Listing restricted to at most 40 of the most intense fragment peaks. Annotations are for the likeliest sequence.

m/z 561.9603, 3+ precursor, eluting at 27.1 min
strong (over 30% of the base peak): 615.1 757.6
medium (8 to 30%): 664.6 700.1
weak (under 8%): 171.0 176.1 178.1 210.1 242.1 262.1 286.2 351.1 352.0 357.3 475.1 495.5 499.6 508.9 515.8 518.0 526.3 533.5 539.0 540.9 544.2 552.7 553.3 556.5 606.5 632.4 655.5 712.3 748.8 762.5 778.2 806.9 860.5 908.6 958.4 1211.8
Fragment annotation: y7 860.5; y8^2 +R 508.9; y10^2 +PD 615.1; y11^2 +V 664.6; y12^2 +A 700.1; y13^2 +D 757.6; y14^2 +V 806.9; b2 +AV 171.0; b3 +D 286.2; b4 +A 357.3; b6 +VP 553.3
Candidates:
1. AVDAVPDRVETENLR [near certain]
PTMs: none
Chemical formula: C70H118N22O26
Precursor error: +0.2 ppm
Share of listed intensity explained: 74%
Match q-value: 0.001
Measured neutral mass: 1682.859 Da
Stretches of unproven order: V9-R15

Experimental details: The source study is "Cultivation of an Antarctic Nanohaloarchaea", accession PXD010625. enzyme=trypsin. Instrument | Orbitrap Fusion Lumos. MS2 resolution: low (0.5 m/z tolerance).